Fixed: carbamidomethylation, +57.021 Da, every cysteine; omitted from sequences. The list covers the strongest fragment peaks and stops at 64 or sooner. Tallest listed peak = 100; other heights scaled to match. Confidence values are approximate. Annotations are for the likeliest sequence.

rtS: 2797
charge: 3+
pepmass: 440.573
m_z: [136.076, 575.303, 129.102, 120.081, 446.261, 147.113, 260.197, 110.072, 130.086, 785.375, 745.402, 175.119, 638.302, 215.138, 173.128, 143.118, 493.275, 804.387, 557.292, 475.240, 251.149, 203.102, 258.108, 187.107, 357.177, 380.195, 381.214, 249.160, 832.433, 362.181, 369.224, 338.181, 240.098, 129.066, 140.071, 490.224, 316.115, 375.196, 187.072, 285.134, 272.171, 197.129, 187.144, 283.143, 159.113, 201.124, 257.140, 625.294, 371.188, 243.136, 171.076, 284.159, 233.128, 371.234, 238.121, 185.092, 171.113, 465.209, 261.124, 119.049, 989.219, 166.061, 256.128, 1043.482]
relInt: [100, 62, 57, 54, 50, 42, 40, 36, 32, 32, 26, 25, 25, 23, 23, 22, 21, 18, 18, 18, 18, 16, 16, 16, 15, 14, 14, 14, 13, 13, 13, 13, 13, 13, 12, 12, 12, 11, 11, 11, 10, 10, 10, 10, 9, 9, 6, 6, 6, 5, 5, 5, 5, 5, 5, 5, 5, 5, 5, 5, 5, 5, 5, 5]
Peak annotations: y1 +K (147.113) | y2 +L (260.197) | y4 +GE (446.261) | y8 (832.433) | b2 +VS (187.107) | b6 (575.303) | b8 +GL (745.402) | y1-H2O (129.102) | y1-NH3 (130.086) | b3-H2O (256.128) | b4-H2O (357.177) | b6-H2O (557.292) | a2 (159.113) | internal-EGE (316.115)
ID: VSSTLSGLEGELK
Confidence: almost certain, 99%
Molecular formula: C56H98N14O22
Share of listed intensity explained: 35%
Bonds covered: 7 of 12
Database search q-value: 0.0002

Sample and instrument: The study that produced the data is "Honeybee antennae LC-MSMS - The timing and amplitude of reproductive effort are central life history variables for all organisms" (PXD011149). Species sampled: Apis mellifera. Enzyme: trypsin. The spectra were recorded on Q Exactive.